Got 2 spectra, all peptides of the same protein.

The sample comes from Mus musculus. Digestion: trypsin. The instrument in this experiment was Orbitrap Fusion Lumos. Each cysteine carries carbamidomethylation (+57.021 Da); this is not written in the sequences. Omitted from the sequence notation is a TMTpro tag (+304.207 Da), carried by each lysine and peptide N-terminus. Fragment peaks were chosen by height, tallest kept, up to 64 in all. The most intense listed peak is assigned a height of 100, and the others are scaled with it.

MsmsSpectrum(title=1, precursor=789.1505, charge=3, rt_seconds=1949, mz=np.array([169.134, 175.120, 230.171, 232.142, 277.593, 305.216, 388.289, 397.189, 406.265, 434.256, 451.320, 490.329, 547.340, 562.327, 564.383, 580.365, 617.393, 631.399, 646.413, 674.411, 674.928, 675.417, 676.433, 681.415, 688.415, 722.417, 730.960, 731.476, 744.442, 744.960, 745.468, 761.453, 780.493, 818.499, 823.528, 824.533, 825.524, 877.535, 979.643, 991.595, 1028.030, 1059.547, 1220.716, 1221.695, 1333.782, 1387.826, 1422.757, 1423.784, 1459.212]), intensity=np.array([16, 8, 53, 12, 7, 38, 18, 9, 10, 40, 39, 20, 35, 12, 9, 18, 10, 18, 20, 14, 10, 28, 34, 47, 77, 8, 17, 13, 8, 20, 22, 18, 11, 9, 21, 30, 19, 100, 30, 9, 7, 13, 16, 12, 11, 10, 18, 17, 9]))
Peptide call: ELKPGGANIPVTEK (secure, 99%)
What each peak is:
y1: 451.320
y2: 580.365
y3: 681.415
y4: 780.493
y5: 877.535
b1: 434.256
b2: 547.340
b3: 979.643
b3^2+: 490.329
b7^2+: 631.399
b8^2+: 688.415
b9^2+: 744.960
a1: 406.265
whole tag: 305.216
b9^2+ iso1: 745.468

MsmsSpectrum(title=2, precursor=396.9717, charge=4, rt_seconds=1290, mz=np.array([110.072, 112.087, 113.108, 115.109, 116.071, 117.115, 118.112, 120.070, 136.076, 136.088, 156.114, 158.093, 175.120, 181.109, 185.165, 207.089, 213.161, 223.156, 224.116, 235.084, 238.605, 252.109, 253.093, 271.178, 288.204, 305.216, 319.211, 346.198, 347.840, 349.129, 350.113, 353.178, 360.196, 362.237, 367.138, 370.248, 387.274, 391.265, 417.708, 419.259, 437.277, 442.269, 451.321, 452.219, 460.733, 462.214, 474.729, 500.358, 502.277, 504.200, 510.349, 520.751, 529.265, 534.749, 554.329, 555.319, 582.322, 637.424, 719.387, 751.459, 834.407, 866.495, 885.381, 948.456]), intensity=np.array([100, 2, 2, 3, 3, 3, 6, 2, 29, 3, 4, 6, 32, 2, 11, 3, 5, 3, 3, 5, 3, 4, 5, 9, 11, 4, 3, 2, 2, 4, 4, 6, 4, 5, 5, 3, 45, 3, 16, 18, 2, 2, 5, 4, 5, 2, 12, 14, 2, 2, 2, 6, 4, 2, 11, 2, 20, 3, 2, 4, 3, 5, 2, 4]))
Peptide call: GGYHDNHIVIR (secure, 99%)
What each peak is:
y1: 175.120
y2: 288.204
y3: 387.274
y4: 500.358
y5: 637.424
y5^2+: 319.211
y6: 751.459
y7: 866.495
y8^2+: 502.277
b1: 362.237
b2: 419.259
b3: 582.322
b4: 719.387
b4^2+: 360.196
b5: 834.407
b5^2+: 417.708
b6: 948.456
b6^2+: 474.729
y1-NH3: 158.093
y2-NH3: 271.178
y3-NH3: 370.248
b7-NH3^2+: 534.749
a2: 391.265
a3: 554.329
int IV-CO: 185.165
int IV: 213.161
int NH-CO: 224.116
int NH: 252.109
int HD: 253.093
int HDN: 367.138
int HDNH: 504.200
immonium H: 110.072
immonium R-NH3: 112.087
immonium Y: 136.076
whole tag: 305.216

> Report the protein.
E3 ubiquitin-protein ligase HECW2 (Hecw2, Q6I6G8).